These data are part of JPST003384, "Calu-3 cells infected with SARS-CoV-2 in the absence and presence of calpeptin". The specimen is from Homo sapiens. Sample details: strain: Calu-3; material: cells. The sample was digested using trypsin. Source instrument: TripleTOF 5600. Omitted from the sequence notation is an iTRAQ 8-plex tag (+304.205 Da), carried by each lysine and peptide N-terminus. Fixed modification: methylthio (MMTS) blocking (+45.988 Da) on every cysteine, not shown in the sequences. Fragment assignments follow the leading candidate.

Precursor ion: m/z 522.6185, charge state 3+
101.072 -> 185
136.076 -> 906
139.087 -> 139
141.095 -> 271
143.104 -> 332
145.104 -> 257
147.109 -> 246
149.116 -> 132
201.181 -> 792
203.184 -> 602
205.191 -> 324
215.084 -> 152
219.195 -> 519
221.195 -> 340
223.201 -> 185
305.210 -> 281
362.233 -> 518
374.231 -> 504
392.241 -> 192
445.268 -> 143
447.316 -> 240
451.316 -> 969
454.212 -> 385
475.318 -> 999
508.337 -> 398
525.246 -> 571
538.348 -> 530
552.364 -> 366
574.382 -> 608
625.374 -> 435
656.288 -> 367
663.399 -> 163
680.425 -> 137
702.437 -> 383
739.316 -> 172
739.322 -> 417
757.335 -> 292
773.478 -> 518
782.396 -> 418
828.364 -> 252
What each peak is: 451.32 -> y1 +K, 538.35 -> y2 +S, 625.37 -> y3 +S, 454.21 -> b1 +C, 525.25 -> b2 +A, 656.29 -> b3 +M, 757.34 -> b4 +T, 828.36 -> b5 +A, 739.32 -> b4-H2O, 305.21 -> whole tag
Rank 1: CAMTALSSK
Estimated confidence: 0.99
Precursor error: +6.4 ppm
Intensity explained: 29%
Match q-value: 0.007
Taxon: Homo sapiens
Precursor neutral mass: 1564.834 Da